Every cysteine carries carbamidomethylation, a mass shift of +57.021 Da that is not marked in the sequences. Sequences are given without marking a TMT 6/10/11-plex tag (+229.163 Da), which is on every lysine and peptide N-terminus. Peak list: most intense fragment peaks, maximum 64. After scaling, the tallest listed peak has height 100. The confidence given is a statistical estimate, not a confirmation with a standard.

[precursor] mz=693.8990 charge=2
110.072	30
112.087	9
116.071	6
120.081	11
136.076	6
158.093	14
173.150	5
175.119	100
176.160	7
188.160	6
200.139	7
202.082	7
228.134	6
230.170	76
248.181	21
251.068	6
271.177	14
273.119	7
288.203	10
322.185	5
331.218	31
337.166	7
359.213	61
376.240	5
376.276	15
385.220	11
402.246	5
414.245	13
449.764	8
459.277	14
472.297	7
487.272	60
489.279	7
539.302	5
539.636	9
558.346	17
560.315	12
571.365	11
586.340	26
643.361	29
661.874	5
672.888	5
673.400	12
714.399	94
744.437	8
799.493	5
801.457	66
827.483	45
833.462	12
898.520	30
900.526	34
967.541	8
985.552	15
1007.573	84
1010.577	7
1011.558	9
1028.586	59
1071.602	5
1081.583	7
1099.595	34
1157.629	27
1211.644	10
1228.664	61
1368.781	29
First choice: EQVGALASNIR
Match probability: 99%
Close rivals: nothing close
Mass error: +0.3 ppm
Share of listed intensity explained: 70%
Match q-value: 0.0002
From protein: Large ribosomal subunit protein uL6 (rplF, Q99S36)
Observed mass: 1385.783 Da
Order taken from the database: none
Ions assigned: [(175.119, "y1+"), (288.203, "y2+"), (402.246, "y3+"), (489.279, "y4+"), (560.315, "y5+"), (673.400, "y6+"), (744.437, "y7+"), (801.457, "y8+"), (900.526, "y9+"), (1028.586, "y10+"), (359.213, "b1+"), (487.272, "b2+"), (586.340, "b3+"), (643.361, "b4+"), (714.399, "b5+"), (827.483, "b6+"), (898.520, "b7+"), (985.552, "b8+"), (1099.595, "b9+"), (158.093, "y1-NH3+"), (271.177, "y2-NH3+"), (385.220, "y3-NH3+"), (1010.577, "y10-H2O+"), (1011.558, "y10-NH3+"), (967.541, "b8-H2O+"), (1081.583, "b9-H2O+"), (331.218, "a1+"), (459.277, "a2+"), (558.346, "a3+"), (799.493, "a6+"), (1071.602, "a9+"), (200.139, "internal QV-CO"), (202.082, "internal SN"), (228.134, "internal QV"), (273.119, "internal ASN"), (112.087, "immonium R-NH3"), (230.170, "cleaved tag")]

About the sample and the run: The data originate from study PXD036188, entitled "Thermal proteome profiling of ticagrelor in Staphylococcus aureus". Sample organism: Staphylococcus aureus. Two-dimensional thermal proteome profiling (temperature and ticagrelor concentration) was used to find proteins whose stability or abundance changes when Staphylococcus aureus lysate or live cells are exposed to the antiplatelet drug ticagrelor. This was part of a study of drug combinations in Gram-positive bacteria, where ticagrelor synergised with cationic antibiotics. Cleavage enzyme: trypsin. Instrument: Q Exactive.